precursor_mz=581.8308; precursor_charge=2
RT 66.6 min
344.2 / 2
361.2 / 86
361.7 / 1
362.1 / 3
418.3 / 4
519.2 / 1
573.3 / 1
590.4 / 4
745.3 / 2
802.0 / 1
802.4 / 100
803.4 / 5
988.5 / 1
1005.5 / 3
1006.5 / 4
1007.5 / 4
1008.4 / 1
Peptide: (tmtpro)-LTAPDWR, 0.99
Elemental formula: C47[13C]7H84N12[15N]2O14 | Error: +0.3 ppm | Cleavages seen: 4 of 6 | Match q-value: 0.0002 | Source protein: Acylhydrolase (KY5_6656c, A0A291QJN2) | Residues: 145-151 | Protein's organism: Streptomyces formicae | Stretches of unproven order: T2-A3, P4-D5
Assignments: 361.2 y2 | 418.3 b1 | 590.4 b3 | 802.4 b5 | 988.5 b6 | 344.2 y2-NH3 | 803.4 b5 isotope

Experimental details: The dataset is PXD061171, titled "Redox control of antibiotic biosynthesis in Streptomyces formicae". The sample is from Streptomyces formicae. Sample details: material: whole-cell biomass; medium: SFM agar; time: 5 days growth. The peptides come from proteins digested with trypsin. Note that the data were acquired on Orbitrap Eclipse with CID fragmentation. Fragment masses are of low resolution, good to about 0.5 m/z.